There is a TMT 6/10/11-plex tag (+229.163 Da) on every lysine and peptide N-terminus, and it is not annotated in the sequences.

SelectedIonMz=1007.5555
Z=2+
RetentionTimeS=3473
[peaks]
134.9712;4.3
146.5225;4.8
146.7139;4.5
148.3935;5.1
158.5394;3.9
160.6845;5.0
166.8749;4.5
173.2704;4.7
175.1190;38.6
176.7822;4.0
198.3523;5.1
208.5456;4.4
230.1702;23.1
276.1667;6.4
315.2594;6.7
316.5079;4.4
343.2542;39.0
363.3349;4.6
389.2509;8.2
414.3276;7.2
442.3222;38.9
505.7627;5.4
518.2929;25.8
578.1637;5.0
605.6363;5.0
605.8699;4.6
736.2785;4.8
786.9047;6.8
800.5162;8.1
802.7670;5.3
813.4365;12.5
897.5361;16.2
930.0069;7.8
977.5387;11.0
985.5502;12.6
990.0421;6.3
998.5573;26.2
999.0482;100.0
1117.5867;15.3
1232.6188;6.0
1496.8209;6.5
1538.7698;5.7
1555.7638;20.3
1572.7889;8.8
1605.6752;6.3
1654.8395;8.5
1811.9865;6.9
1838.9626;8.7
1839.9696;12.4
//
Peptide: LVPSRDQTLQEELTR
Reliability: firm, 99%
Mods: only the fixed ones
Calculated monoisotopic mass: 2013.1058 Da
Matched intensity: 71%
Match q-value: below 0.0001
Species: Equus caballus
Ion assignments:
y1	175.1190
whole tag	230.1702
y2	276.1667
a1	315.2594
b1	343.2542
y3	389.2509
a2	414.3276
b2	442.3222
y4	518.2929
y13²⁺	786.9047
b12²⁺	813.4365
b6	897.5361
prec-H2O²⁺	998.5573
prec-NH3²⁺	999.0482
y9	1117.5867
y10	1232.6188
b11	1496.8209
y13-NH3	1555.7638
y13	1572.7889
y14-NH3	1654.8395

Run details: Species of origin: Equus caballus. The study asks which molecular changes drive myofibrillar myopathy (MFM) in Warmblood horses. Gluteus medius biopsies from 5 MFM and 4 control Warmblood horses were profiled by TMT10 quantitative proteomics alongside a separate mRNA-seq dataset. Experimental condition: strain: Warmblood; material: gluteus medius muscle; mixed groups: myofibrillar myopathy and control horses in one TMT10 set; extract: RIPA buffer protein extract, tryptic peptides. Digested with trypsin. MS instrument: Q Exactive HF.